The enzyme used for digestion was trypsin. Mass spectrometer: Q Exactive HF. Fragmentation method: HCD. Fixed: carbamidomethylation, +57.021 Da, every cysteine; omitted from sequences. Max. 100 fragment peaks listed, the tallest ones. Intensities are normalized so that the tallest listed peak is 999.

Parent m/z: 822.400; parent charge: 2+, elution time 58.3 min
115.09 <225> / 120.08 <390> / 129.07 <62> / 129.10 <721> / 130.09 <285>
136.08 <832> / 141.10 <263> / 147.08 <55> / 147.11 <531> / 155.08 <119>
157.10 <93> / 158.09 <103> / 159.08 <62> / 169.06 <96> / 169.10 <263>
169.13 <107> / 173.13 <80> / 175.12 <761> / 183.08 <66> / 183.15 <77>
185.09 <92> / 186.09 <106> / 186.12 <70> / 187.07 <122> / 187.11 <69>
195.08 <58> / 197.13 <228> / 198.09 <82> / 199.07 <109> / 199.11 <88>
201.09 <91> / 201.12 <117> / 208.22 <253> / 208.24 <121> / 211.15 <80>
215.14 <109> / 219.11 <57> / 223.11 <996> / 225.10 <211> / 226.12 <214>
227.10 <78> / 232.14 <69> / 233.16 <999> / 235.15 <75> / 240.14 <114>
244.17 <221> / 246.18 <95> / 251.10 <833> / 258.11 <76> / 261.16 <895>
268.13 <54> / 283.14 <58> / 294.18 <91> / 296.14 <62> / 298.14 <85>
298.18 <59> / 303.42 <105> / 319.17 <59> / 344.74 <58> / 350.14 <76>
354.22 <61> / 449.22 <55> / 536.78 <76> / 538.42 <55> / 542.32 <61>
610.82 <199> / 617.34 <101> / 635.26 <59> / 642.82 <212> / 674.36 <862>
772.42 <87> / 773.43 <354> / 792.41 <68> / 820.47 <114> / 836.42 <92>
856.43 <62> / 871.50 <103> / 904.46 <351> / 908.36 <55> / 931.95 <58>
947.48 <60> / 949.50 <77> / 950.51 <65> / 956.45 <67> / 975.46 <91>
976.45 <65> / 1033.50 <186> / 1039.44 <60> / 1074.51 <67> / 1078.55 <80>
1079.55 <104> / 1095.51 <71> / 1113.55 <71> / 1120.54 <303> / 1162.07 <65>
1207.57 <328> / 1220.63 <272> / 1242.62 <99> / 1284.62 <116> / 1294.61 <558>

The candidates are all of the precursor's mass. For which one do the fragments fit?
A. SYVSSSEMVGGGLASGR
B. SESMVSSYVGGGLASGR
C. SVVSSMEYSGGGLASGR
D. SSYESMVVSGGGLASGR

A: SYVSSSEMVGGGLASGR.

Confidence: 99%
Fragment annotation: 175.12 [y1] | 232.14 [y2] | 319.17 [y3] | 617.34 [y7] | 674.36 [y8] | 773.43 [y9] | 904.46 [y10] | 1033.50 [y11] | 1120.54 [y12] | 1207.57 [y13] | 1294.61 [y14] | 251.10 [b2] | 158.09 [y1-NH3] | 223.11 [a2] | 136.08 [imm Y]